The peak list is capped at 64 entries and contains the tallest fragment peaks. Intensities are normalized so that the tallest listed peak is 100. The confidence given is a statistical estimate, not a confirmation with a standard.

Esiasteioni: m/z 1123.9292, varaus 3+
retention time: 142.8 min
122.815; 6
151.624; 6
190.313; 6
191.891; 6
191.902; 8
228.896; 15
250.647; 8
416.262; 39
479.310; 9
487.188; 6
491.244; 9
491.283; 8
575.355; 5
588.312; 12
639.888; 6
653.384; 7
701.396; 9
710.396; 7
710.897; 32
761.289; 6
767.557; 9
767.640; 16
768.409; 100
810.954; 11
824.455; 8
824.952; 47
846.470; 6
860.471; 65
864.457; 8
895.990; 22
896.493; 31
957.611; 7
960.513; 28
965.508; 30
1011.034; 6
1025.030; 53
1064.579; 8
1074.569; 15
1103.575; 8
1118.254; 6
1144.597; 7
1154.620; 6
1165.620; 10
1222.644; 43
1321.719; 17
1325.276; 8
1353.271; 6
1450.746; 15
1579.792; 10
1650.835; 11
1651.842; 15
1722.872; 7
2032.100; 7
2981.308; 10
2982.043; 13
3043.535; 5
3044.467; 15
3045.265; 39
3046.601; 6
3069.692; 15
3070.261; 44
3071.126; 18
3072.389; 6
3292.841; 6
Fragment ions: y4 at 416.26; y6 at 588.31; y7 at 701.40; y8 at 864.46; y9 at 965.51; y10 at 1064.58; y11 at 1165.62; y12 at 1222.64; y13 at 1321.72; y14 at 1450.75; y15 at 1579.79; y16 at 1650.84; b4 at 957.61; b4++ at 479.31; b7++ at 653.38; b8++ at 710.90; b9++ at 768.41; b10++ at 824.95; b11++ at 860.47; b12++ at 895.99; b13++ at 960.51; b14++ at 1025.03; b15++ at 1074.57; b17-H2O++ at 1144.60; precursor-NH3+++ at 1118.25; b12++ isotope at 896.49; y16 isotope at 1651.84
Peptide matches:
#1 (tmt)-K(tmt)QLEGYQDDLAAEEVGTVTYIGDGIAR (confident)
Mods: a TMT 6/10/11-plex tag on the N-terminus and a TMT 6/10/11-plex tag on K1; Precursor error: +4.5 ppm; Cleavages seen: 17 of 26; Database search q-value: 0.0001; Source protein: ATP synthase subunit alpha (atpA, A0AAP8J1P8); Residues: 14-40; Taxon: Lacticaseibacillus rhamnosus; Neutral mass: 3368.766 Da; Order not fixed by the main ion series: K1-E4, G5-Q7, G22-D23, G24-R27

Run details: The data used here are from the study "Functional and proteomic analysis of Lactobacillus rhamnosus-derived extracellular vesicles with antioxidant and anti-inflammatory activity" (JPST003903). The specimen is from Lacticaseibacillus rhamnosus. Sample details: strain: BS-Pro-8 (KCTC 15876BP); material: bacterial vesicles (extracellular vesicles and cell-derived vesicles, pooled); method: TMT 6-plex, nano-LC C18, Orbitrap Exploris 480; tmt channels: extracellular vesicles and cell-derived vesicles. Proteins were proteolysed with trypsin. The fragmentation method was HCD.